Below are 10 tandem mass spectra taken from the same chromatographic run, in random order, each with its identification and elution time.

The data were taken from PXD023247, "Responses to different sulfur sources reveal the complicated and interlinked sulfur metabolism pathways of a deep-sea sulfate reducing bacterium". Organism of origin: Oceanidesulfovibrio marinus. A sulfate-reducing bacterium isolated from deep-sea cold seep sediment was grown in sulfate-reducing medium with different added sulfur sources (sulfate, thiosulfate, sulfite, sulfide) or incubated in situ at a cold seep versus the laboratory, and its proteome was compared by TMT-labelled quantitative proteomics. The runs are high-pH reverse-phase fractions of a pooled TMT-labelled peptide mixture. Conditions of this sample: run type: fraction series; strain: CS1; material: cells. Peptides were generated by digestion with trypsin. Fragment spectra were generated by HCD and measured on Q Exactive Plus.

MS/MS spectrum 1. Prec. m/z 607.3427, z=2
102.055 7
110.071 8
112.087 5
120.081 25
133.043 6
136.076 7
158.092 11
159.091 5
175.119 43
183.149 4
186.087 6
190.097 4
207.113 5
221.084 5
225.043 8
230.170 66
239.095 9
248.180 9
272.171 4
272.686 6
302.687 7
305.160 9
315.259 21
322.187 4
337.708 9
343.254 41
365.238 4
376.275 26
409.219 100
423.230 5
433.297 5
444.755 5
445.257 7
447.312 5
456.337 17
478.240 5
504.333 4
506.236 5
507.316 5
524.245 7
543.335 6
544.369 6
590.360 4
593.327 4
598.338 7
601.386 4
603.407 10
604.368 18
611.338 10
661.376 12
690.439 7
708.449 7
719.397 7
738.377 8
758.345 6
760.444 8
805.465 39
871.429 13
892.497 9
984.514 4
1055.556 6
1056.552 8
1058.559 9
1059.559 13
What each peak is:
  175.119 y1
  322.187 y2
  409.219 y3
  524.245 y4
  758.345 y6
  871.429 y7
  343.254 b1
  456.337 b2
  603.407 b3
  690.439 b4
  805.465 b5
  892.497 b6
  158.092 y1-NH3
  305.160 y2-NH3
  506.236 y4-H2O
  315.259 a1
  598.338 precursor-H2O^2
  112.087 immonium R-NH3
  120.081 immonium F
  230.170 cleaved tag
First choice: [TMT6plex]-ILFSN[Deamidated]SFR (firm, 99%)
RT: 44.6 min

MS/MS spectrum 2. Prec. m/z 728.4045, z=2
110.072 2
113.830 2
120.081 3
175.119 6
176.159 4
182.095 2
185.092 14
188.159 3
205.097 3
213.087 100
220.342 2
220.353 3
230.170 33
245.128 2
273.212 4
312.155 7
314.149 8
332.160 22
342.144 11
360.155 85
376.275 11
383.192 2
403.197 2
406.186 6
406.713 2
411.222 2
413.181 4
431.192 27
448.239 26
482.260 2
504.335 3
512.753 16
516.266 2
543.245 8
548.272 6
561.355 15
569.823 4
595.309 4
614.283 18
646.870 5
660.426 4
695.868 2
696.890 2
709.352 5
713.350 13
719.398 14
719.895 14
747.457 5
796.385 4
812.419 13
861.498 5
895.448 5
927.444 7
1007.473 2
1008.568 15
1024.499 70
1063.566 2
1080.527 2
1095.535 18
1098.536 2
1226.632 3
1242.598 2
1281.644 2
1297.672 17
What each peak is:
  376.275 y1
  504.335 y2
  561.355 y3
  660.426 y4
  747.457 y5
  861.498 y6
  1008.568 y7
  448.239 b1
  595.309 b2
  709.352 b3
  796.385 b4
  895.448 b5
  1080.527 b7
  719.398 precursor-H2O^2
  719.895 precursor-NH3^2
  120.081 immonium F
  230.170 cleaved tag
First choice: [TMT6plex]-W[Dioxidation]FNSVGQK[TMT6plex] (good, 90%)
RT: 26.8 min

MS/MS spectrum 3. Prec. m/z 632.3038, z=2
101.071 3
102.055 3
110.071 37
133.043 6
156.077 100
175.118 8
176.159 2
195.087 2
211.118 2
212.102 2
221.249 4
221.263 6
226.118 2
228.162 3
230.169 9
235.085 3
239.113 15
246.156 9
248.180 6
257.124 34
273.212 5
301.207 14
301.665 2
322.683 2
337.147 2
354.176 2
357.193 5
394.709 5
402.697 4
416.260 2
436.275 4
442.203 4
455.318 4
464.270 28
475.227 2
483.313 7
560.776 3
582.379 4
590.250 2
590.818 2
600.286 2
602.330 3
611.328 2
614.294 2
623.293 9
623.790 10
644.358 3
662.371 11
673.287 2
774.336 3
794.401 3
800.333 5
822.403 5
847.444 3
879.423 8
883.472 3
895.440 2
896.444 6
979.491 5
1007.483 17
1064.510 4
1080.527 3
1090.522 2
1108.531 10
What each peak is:
  156.077 y1
  257.124 y2
  442.203 y4
  800.333 y7
  301.207 b1
  464.270 b2
  662.371 b4
  822.403 b5
  879.423 b6
  1007.483 b7
  1108.531 b8
  239.113 y2-H2O
  644.358 b4-H2O
  1090.522 b8-H2O
  273.212 a1
  436.275 a2
  794.401 a5
  979.491 a7
  1080.527 a8
  623.293 precursor-H2O^2
  623.790 precursor-NH3^2
  101.071 immonium Q
  110.071 immonium H
  133.043 immonium C(cam)
  230.169 cleaved tag
First choice: [TMT6plex]-AYPTC[Carbamidomethyl]GQTH (firm, 99%)
RT: 11.5 min

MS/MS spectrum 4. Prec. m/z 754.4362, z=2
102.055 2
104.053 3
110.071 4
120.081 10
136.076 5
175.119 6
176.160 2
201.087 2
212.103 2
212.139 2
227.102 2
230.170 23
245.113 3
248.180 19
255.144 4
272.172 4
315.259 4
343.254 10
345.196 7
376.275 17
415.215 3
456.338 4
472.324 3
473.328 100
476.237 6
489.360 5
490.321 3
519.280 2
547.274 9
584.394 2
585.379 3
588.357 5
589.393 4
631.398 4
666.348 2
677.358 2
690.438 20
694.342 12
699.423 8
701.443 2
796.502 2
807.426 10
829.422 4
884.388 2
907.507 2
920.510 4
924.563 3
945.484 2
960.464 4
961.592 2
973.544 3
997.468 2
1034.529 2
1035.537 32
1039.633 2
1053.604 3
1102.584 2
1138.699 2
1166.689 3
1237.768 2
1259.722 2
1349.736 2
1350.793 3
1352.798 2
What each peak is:
  376.275 y1
  473.328 y2
  588.357 y3
  701.443 y4
  961.592 y6
  345.196 b1
  476.237 b2
  547.274 b3
  694.342 b4
  807.426 b5
  920.510 b6
  1035.537 b7
  519.280 a3
  666.348 a4
  104.053 immonium M
  120.081 immonium F
  230.170 cleaved tag
First choice: [TMT6plex]-DMAFIIDPK[TMT6plex] (firm, 99%)
RT: 48.6 min

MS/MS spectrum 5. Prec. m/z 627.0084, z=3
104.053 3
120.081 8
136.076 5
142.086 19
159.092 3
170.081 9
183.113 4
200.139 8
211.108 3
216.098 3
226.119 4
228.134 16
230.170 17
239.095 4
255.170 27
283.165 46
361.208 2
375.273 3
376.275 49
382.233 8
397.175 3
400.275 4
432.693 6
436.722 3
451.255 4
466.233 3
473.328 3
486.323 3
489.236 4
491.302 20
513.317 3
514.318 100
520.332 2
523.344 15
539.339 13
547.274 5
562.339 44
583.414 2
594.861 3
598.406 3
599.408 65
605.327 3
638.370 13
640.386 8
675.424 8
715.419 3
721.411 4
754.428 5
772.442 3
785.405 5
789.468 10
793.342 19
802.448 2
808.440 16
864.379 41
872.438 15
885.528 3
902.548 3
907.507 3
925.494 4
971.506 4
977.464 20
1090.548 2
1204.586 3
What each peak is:
  376.275 y1
  491.302 y2
  562.339 y3
  675.424 y4
  789.468 y5
  902.548 y6
  361.208 b1
  547.274 b3
  793.342 b5
  864.379 b6
  977.464 b7
  1090.548 b8
  1204.586 b9
  772.442 y5-NH3
  885.528 y6-NH3
  104.053 immonium M
  230.170 cleaved tag
First choice: [TMT6plex]-MADMDAILNIADK[TMT6plex] (firm, 99%)
RT: 54.7 min

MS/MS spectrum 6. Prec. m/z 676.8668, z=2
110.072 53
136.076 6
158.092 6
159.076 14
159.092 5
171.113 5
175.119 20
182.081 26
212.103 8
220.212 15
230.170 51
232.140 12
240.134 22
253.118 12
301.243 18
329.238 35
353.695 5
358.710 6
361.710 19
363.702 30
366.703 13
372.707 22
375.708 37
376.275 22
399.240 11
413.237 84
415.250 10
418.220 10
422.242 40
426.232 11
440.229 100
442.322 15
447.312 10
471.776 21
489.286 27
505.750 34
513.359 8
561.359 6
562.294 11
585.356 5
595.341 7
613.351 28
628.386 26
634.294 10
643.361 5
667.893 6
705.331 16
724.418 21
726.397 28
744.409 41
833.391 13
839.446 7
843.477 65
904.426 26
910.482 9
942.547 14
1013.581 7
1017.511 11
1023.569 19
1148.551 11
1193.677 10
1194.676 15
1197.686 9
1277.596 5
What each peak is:
  182.081 y1
  253.118 y2
  489.286 b3
  643.361 b5
  744.409 b6
  843.477 b7
  942.547 b8
  1013.581 b9
  726.397 b6-H2O
  136.076 immonium Y
  230.170 cleaved tag
First choice: [TMT6plex]-TSAPGTVVASAY (firm, 99%)
RT: 30.0 min

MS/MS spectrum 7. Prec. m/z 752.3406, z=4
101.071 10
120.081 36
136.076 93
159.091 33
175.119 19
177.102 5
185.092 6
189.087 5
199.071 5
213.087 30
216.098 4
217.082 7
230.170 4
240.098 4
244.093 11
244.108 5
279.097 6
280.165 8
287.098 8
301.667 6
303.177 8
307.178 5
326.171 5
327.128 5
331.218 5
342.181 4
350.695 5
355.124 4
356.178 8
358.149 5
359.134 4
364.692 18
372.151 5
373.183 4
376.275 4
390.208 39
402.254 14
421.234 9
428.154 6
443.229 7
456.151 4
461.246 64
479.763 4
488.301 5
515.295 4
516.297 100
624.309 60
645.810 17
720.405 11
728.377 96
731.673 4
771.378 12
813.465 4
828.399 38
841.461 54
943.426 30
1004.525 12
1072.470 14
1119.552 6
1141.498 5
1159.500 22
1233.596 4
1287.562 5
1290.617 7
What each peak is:
  175.119 y1
  303.177 y2
  390.208 y3
  461.246 y4
  624.309 y5
  771.378 y6
  828.399 y7
  943.426 y8
  1072.470 y9
  1159.500 y10
  1287.562 y11
  331.218 b1
  402.254 b2
  516.297 b3
  728.377 b5
  841.461 b6
  1004.525 b7
  1119.552 b8
  1233.596 b9
  1290.617 b10
  373.183 y3-NH3
  1141.498 y10-H2O
  488.301 a3
  813.465 a6
  185.092 int. PD-CO
  189.087 int. SE-CO
  199.071 int. SE-H2O
  213.087 int. PD
  216.098 int. QS
  217.082 int. SE
  244.093 int. DQ
  244.108 int. GW
  279.097 int. YD
  287.098 int. DNG
  326.171 int. PDL
  327.128 int. NPD
  358.149 int. NGW
  359.134 int. GWD
  372.151 int. DQQ
  101.071 immonium Q
  120.081 immonium F
  136.076 immonium Y
  159.091 immonium W
  230.170 cleaved tag
First choice: [TMT6plex]-TANPDLYDNGWDQQSEDGFYASQR (firm, 99%)
RT: 36.5 min

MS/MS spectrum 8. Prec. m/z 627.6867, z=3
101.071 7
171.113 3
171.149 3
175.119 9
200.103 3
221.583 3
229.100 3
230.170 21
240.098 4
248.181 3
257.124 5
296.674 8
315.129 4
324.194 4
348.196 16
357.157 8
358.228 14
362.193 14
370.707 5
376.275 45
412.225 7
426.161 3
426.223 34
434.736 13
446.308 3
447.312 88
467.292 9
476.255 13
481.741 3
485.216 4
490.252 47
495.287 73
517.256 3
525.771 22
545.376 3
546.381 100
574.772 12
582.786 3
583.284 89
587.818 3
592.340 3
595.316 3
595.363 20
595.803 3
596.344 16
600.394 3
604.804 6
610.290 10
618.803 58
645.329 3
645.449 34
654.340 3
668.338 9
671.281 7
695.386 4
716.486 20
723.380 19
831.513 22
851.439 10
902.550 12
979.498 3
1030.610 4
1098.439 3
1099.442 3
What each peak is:
  376.275 y1
  447.312 y2
  546.381 y3
  645.449 y4
  716.486 y5
  831.513 y6
  902.550 y7
  1030.610 y8
  358.228 b1
  495.287 b2
  592.340 b3
  296.674 b3^2
  723.380 b4
  362.193 b4^2
  851.439 b5
  426.223 b5^2
  979.498 b6
  490.252 b6^2
  525.771 b7^2
  583.284 b8^2
  618.803 b9^2
  668.338 b10^2
  481.741 b6-NH3^2
  517.256 b7-NH3^2
  574.772 b8-NH3^2
  610.290 b9-NH3^2
  467.292 a2
  695.386 a4
  171.113 int. AV
  200.103 int. QA
  229.100 int. PM
  257.124 int. QQ
  315.129 int. QAN[Deamidated]
  357.157 int. PMQ
  485.216 int. PMQQ
  671.281 int. PMQQAN[Deamidated]
  101.071 immonium Q
  230.170 cleaved tag
First choice: [TMT6plex]-QHPMQQAN[Deamidated]AVVAK[TMT6plex] (firm, 99%)
RT: 20.2 min

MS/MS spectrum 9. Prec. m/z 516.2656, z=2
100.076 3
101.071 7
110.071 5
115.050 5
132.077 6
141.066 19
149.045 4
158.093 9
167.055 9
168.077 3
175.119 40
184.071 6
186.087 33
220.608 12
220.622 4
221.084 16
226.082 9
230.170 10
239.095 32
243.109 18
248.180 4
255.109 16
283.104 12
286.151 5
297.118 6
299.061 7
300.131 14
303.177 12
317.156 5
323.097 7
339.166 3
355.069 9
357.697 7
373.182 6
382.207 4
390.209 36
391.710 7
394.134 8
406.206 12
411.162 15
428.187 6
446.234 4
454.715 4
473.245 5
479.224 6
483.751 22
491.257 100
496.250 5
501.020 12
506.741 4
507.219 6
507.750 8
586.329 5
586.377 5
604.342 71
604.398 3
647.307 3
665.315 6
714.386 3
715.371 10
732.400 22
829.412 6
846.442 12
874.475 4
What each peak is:
  175.119 y1
  303.177 y2
  390.209 y3
  491.257 y4
  604.342 y5
  732.400 y6
  846.442 y7
  115.050 b2
  186.087 b3
  300.131 b4
  428.187 b5
  286.151 y2-NH3
  373.182 y3-NH3
  473.245 y4-H2O
  586.329 y5-H2O
  714.386 y6-H2O
  715.371 y6-NH3
  357.697 y6-H2O^2
  829.412 y7-NH3
  168.077 b3-H2O
  283.104 b4-NH3
  411.162 b5-NH3
  158.093 a3
  507.750 precursor-NH3^2
  243.109 int. NQ
  101.071 immonium Q
First choice: GGANQLTSQR (firm, 99%)
RT: 5.8 min

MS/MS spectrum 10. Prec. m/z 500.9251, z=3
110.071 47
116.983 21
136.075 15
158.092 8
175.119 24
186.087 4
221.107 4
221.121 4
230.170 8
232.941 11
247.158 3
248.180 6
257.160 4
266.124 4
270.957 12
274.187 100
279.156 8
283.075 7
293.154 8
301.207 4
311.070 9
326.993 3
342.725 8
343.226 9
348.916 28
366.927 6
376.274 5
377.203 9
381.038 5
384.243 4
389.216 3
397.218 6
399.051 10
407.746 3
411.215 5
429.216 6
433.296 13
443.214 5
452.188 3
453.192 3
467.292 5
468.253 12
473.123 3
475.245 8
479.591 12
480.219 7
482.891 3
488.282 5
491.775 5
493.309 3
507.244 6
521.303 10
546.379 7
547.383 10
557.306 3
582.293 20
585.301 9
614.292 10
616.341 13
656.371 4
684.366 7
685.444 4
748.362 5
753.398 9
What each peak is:
  175.119 y1
  274.187 y2
  389.216 y3
  488.282 y4
  616.341 y5
  753.398 y6
  377.203 y6^2
  301.207 b1
  585.301 b3
  293.154 b3^2
  748.362 b4
  443.214 b5^2
  507.244 b6^2
  614.292 b8^2
  158.092 y1-NH3
  257.160 y2-NH3
  384.243 b2-CH4SO
  521.303 b3-CH4SO
  684.366 b4-CH4SO
  557.306 a3
  479.591 precursor-CH4SO^3
  266.124 int. HQ
  480.219 int. HQVD
  110.071 immonium H
  136.075 immonium Y
  230.170 cleaved tag
First choice: [TMT6plex]-AM[Oxidation]HYHQVDVR (firm, 99%)
RT: 8.0 min